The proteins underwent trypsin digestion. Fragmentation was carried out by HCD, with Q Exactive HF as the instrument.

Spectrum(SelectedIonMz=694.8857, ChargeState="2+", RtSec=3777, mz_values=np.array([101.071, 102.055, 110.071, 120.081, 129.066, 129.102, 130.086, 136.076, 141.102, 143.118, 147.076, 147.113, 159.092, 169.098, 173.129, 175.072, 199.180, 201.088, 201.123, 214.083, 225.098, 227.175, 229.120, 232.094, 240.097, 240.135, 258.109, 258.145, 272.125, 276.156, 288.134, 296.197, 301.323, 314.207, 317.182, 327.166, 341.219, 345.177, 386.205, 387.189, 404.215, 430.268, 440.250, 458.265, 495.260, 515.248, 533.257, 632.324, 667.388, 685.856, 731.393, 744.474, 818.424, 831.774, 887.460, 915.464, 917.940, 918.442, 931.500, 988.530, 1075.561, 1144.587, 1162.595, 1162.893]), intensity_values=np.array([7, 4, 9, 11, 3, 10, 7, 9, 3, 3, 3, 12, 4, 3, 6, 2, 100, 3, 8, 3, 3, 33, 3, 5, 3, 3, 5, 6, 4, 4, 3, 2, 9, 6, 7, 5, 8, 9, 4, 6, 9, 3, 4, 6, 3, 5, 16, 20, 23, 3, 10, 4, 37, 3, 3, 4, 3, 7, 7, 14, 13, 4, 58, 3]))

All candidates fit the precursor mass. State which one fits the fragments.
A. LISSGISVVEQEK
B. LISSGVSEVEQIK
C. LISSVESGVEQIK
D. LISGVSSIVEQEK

A
Matched fragment ions of the b and y series: 14 for A, 8 for B, 6 for C and 9 for D.

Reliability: 0.99
Interpreted peaks: 101.071 = immonium Q, 102.055 = immonium E, 129.102 = y1-H2O, 130.086 = y1-NH3, 147.076 = internal SS-CO, 147.113 = y1, 173.129 = internal IS-CO, 175.072 = internal SS, 199.180 = a2, 201.123 = internal IS, 214.083 = internal SSG-H2O, 227.175 = b2, 229.120 = internal VE, 232.094 = internal SSG, 240.097 = internal EQ-H2O, 258.109 = internal EQ, 258.145 = y2-H2O, 276.156 = y2, 296.197 = b3-H2O, 314.207 = b3, 345.177 = internal ISSG, 386.205 = y3-H2O, 387.189 = y3-NH3, 404.215 = y3, 430.268 = a5, 440.250 = b5-H2O, 458.265 = b5, 515.248 = y4-H2O, 533.257 = y4, 632.324 = y5, 731.393 = y6, 818.424 = y7, 931.500 = y8, 988.530 = y9, 1075.561 = y10, 1144.587 = y11-H2O, 1162.595 = y11